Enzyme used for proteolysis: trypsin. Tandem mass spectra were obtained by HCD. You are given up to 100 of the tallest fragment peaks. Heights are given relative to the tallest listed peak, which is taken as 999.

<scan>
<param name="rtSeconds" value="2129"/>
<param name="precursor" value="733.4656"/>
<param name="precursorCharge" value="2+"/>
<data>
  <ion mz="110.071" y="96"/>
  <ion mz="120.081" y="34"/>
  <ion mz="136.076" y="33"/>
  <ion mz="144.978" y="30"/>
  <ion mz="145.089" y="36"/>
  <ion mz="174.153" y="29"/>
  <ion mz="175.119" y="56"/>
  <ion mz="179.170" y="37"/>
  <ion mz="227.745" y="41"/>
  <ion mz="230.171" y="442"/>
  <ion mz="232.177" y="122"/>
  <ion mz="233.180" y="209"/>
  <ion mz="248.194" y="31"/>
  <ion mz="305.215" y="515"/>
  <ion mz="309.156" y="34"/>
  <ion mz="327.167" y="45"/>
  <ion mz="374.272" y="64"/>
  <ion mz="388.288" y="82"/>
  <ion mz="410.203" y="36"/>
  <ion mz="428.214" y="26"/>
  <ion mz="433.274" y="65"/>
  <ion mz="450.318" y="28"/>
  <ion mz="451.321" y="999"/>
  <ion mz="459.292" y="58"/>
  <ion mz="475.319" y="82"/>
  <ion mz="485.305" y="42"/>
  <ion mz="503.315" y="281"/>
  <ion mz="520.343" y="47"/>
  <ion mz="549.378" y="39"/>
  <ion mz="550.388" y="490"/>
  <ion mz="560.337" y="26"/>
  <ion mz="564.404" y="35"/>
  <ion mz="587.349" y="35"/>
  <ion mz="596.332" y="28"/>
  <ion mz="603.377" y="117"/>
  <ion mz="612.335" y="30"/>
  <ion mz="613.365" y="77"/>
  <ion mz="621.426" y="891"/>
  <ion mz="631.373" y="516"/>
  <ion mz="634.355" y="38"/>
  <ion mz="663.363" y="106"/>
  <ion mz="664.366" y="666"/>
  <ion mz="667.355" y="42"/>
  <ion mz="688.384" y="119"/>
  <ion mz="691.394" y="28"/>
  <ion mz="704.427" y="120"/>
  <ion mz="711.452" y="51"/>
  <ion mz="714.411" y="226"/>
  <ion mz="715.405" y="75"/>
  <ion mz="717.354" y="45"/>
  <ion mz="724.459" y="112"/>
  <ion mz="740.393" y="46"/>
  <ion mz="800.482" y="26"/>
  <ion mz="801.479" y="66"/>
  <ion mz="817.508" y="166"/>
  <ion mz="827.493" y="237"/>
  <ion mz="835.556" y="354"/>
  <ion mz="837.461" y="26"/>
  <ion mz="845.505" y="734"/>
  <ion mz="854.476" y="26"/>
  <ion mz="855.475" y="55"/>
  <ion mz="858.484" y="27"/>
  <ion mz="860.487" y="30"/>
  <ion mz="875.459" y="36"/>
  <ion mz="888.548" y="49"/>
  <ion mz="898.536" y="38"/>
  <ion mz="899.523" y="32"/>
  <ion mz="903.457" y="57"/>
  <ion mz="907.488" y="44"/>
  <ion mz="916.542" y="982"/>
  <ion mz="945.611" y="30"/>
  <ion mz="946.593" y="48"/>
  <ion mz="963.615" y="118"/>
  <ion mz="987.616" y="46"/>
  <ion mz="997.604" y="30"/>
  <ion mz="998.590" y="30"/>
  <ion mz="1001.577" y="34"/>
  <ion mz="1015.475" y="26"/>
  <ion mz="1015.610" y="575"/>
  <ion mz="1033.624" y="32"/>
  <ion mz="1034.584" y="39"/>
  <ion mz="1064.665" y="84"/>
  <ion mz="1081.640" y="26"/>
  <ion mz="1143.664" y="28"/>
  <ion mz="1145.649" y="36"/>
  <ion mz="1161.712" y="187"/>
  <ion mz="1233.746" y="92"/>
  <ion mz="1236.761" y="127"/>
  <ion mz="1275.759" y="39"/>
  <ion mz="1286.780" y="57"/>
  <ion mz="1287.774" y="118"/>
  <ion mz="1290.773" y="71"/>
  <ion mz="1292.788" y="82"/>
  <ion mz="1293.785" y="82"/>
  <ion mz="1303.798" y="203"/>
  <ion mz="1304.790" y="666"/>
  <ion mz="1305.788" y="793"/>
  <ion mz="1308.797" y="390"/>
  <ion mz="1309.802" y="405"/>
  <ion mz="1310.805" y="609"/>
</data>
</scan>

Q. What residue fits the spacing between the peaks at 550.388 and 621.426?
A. Peak-to-peak difference 71.038; matches alanine (A), residue mass 71.037.

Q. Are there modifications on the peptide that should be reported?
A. Yes, modified as follows: a TMTpro tag on the N-terminus and a TMTpro tag on K8.

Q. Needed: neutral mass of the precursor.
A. From (m/z − 1.00728) × 2 we get 1464.917 Da.

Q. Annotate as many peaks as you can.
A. 451.32 is y1 | 916.54 is b6 | 621.43 is y3 | 845.51 is b5 | 1015.61 is b7 | 631.37 is b3 | 305.22 is tag ion | 550.39 is y2 | 835.56 is y5 | 503.32 is b2 | 827.49 is b5-H2O | 714.41 is b4-H2O | 817.51 is a5 | 963.62 is y6 | 603.38 is a3 | 724.46 is precursor-H2O++ | 1064.67 is y7 | 475.32 is a2 | 613.37 is b3-H2O | 374.27 is a1 | 888.55 is a6 | 946.59 is y6-NH3 | 987.62 is a7 | 485.31 is b2-H2O | 898.54 is b6-H2O | 899.52 is b6-NH3 | 997.60 is b7-H2O | 945.61 is y6-H2O | 998.59 is b7-NH3

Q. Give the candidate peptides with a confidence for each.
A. {"(tmtpro)-PTQTIAVK(tmtpro)": "99%"}

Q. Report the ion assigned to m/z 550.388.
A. The ion at m/z 550.388 is y2, corresponding to the last 2 residues (VK), charge 1+.

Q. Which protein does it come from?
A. Polycomb protein SUZ12 (SUZ12, Q15022), residues 396 to 403.